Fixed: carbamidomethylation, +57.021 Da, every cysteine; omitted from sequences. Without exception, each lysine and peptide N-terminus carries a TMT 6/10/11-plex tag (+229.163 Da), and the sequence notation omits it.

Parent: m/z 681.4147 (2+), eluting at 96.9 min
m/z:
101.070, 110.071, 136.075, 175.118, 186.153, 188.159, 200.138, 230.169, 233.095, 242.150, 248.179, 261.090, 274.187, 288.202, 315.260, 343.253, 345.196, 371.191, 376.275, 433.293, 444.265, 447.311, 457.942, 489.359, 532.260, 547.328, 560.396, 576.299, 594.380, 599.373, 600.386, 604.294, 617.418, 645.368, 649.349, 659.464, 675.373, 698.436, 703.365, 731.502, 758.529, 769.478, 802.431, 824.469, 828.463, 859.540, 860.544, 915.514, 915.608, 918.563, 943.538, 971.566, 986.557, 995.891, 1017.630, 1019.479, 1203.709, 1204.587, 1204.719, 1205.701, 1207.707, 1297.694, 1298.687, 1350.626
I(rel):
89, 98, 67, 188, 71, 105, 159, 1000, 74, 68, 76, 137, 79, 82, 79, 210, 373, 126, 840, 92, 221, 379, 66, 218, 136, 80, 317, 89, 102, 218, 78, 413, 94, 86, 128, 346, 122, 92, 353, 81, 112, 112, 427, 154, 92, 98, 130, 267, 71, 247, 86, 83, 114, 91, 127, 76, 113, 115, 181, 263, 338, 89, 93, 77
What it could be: {"DVCVVLAK": "99%"}
Elemental formula: C55[13C]8H110N12[15N]2O16S; Monoisotopic mass: 1360.8154 Da; Mass error: -0.4 ppm; Protein: Charged multivesicular body protein 3 (LOC101094500, A0ABI7VYF7); Residues: 86-93; Species: Felis catus; Neutral mass: 1360.815 Da; Residues whose order the peaks leave open: none
Ions assigned:
mz,ion
230.169,whole tag
345.196,b1
376.275,y1
444.265,b2
447.311,y2
560.396,y3
576.299,a3
604.294,b3
659.464,y4
675.373,a4
703.365,b4
758.529,y5
802.431,b5
915.514,b6
918.563,y6
986.557,b7
1017.630,y7

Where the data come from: Source species: Felis catus. The sample: material: kidney cortex. Digestion was done with trypsin. What were the spectra measured on? Orbitrap Fusion Lumos.